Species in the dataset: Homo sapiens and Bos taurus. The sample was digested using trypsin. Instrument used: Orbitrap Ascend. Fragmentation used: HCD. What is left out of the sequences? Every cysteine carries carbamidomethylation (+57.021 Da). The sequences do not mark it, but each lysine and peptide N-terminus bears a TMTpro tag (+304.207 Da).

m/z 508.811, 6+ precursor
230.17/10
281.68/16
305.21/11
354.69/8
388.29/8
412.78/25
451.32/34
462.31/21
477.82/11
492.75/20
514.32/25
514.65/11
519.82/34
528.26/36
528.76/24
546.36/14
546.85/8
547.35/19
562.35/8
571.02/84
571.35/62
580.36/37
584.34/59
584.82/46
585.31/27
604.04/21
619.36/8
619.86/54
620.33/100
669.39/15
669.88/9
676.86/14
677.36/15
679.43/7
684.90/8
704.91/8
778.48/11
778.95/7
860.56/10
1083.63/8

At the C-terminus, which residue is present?
K (lysine).

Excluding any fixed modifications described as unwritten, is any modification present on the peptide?
No, none to report.

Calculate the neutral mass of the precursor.
The calculation (m/z − 1.00728) × 6 returns 3046.822 Da.

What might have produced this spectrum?
#1 SKVDEAVAVLQAHHAKK: 99%

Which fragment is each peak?
cleaved tag = 305.21 | b2++ = 412.78 | y1 = 451.32 | b3++ = 462.31 | y3++ = 477.82 | y8+++ = 514.32 | b4++ = 519.82 | y4++ = 546.36 | y9+++ = 547.35 | y10+++ = 571.02 | b5++ = 584.34 | y11+++ = 604.04 | b6++ = 619.86 | b7++ = 669.39 | b8++ = 704.91